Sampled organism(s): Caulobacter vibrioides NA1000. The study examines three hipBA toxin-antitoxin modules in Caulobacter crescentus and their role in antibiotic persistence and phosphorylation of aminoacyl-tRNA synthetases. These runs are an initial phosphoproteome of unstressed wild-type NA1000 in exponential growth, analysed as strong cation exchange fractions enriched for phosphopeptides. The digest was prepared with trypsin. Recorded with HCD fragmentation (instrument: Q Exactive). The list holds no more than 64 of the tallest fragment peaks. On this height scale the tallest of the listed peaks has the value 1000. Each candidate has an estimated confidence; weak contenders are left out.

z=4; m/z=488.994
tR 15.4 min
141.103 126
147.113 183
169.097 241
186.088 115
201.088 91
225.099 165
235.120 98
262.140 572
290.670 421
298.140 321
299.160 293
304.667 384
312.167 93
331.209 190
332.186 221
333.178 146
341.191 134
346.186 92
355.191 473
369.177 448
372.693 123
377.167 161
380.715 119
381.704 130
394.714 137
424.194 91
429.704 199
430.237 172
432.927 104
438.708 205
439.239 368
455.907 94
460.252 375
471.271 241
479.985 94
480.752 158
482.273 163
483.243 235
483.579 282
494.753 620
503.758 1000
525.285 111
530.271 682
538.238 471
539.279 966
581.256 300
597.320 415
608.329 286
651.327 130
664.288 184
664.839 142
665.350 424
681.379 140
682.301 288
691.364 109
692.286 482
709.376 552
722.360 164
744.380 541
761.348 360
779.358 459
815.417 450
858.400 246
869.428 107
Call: SRVGAHTPAEAPPTGFDDK, probability 0.99
Modified residues: none
Formula: C84H129N25O29
Calculated monoisotopic mass: 1951.9388 Da
Explained intensity: 58%
Cleavages seen: 12 of 18
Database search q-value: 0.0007
Observed mass: 1951.947 Da
Peak annotations:
- 147.11: y1+
- 262.14: y2+
- 377.17: y3+
- 581.26: y5+
- 682.30: y6+
- 779.36: y7+
- 438.71: y8++
- 471.27: b5+
- 608.33: b6+
- 304.67: b6++
- 709.38: b7+
- 355.19: b7++
- 439.24: b9++
- 503.76: b10++
- 539.28: b11++
- 664.29: y6-H2O+
- 761.35: y7-H2O+
- 858.40: y8-H2O+
- 429.70: y8-H2O++
- 691.36: b7-H2O+
- 346.19: b7-H2O++
- 394.71: b8-H2O++
- 494.75: b10-H2O++
- 530.27: b11-H2O++
- 681.38: a7+
- 141.10: int PA-CO
- 169.10: int PA
- 201.09: int AE
- 298.14: int PAE
- 369.18: int PAEA